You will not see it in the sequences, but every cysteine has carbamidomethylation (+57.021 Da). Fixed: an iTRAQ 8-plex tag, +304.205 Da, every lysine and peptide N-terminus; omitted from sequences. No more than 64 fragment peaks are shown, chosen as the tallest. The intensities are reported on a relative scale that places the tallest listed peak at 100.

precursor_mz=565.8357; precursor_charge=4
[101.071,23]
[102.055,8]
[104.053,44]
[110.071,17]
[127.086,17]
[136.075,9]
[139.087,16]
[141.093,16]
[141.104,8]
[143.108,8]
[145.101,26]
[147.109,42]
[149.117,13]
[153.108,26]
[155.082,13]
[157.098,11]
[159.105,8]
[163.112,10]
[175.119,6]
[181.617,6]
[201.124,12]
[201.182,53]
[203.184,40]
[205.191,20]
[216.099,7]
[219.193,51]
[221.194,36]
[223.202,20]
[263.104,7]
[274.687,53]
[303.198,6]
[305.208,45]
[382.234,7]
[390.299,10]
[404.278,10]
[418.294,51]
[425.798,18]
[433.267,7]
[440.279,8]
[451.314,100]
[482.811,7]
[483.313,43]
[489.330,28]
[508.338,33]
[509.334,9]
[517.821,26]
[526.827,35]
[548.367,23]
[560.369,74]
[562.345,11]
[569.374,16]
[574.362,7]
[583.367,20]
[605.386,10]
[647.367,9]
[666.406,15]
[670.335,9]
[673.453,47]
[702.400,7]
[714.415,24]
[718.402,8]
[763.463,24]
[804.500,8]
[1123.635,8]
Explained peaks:
451.31	y1
548.37	y2
274.69	y2++
605.39	y3
303.20	y3++
418.29	b1
425.80	b2++
483.31	b3++
526.83	b4++
583.37	b5++
714.42	b7++
702.40	y4-H2O
517.82	b4-H2O++
574.36	b5-H2O++
390.30	a1
305.21	cleaved tag
Interpretation: LKDSLFDLDGPK
Assignment confidence: confident, 99%
Modified residues: only the fixed ones | Chemical formula: C82[13C]21H170N23[15N]3O29 | Mass error: -4.7 ppm | Backbone bonds with an ion: 9 of 11 | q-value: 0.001 | Source protein: PHD finger protein 23 (PHF23, A0A8C2SFP2) | Location: 133-144 | Taxon: Capra hircus | Precursor neutral mass: 2259.314 Da | Order not fixed by the main ion series: F6-D7, L8-D9

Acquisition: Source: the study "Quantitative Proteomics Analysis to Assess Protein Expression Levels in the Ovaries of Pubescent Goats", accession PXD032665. Sample: Capra hircus. Sample details: strain: Anhui white goat; material: ovary; itraq mix: prepubertal and pubertal ovaries. Protease used: trypsin. The peptides were measured on Q Exactive HF.